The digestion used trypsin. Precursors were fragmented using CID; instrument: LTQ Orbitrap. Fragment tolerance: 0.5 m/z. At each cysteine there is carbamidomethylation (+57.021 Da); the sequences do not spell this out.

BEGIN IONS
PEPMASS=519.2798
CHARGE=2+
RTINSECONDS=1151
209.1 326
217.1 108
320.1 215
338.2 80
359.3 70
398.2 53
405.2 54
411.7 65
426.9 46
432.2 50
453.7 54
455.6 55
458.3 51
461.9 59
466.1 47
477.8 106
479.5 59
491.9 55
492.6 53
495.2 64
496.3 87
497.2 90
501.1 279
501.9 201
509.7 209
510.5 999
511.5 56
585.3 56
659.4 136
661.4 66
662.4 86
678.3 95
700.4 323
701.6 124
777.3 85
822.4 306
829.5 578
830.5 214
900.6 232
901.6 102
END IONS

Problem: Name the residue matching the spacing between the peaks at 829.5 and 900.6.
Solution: gap=71.1; residue=alanine (A); residue mass=71.0

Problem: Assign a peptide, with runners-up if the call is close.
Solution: HAEGGNLLAR
Conf.: very strong, 99%

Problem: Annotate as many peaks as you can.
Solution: 510.5 -> p-H2O²⁺, 829.5 -> y8, 209.1 -> b2, 700.4 -> y7, 900.6 -> y9, 320.1 -> b3-H2O, 830.5 -> y8 isotope, 901.6 -> y9 isotope, 338.2 -> b3, 359.3 -> y3, 661.4 -> b7-H2O

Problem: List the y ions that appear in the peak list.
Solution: y3, y7, y8 and y9.